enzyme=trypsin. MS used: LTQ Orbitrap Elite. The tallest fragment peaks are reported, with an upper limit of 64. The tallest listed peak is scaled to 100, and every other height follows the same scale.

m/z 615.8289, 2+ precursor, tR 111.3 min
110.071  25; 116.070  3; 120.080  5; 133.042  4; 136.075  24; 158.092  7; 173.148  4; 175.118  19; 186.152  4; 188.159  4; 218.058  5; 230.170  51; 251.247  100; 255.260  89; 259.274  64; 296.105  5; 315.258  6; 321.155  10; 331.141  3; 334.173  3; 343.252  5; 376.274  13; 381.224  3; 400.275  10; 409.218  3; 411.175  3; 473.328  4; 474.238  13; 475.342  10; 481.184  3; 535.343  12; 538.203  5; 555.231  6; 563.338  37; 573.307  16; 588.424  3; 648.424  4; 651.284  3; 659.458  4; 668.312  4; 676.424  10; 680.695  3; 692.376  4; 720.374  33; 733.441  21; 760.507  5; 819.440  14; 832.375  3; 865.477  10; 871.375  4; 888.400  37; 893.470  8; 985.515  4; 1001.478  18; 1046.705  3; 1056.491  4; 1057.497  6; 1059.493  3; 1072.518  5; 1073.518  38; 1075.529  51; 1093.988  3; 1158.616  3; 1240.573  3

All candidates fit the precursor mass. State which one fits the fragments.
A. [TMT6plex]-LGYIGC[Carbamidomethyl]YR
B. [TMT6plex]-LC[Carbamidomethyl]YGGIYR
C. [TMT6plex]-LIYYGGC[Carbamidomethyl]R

Select A ([TMT6plex]-LGYIGC[Carbamidomethyl]YR).

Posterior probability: 99%
Interpreted peaks: imm. C(cam) = 133.042; imm. Y = 136.075; y1-17 = 158.092; y1 = 175.118; intact tag = 230.170; a1 = 315.258; y2-17 = 321.155; int. IGC[Carbamidomethyl] = 331.141; int. GYI = 334.173; b1 = 343.252; b2 = 400.275; y3-17 = 481.184; a3 = 535.343; y4-17 = 538.203; y4 = 555.231; b3 = 563.338; a4 = 648.424; y5-17 = 651.284; y5 = 668.312; b4 = 676.424; b5 = 733.441; a6 = 865.477; y7-17 = 871.375; y7 = 888.400; b6 = 893.470
Likely co-fragmented peptide: [TMT6plex]-EDVFVHQTAIVK[TMT6plex] (3+), giving y1 = 376.274; b2 = 474.238; y2 = 475.342; b3 = 573.307; y3 = 588.424; y4 = 659.458; b4 = 720.374; y5 = 760.507; b5 = 819.440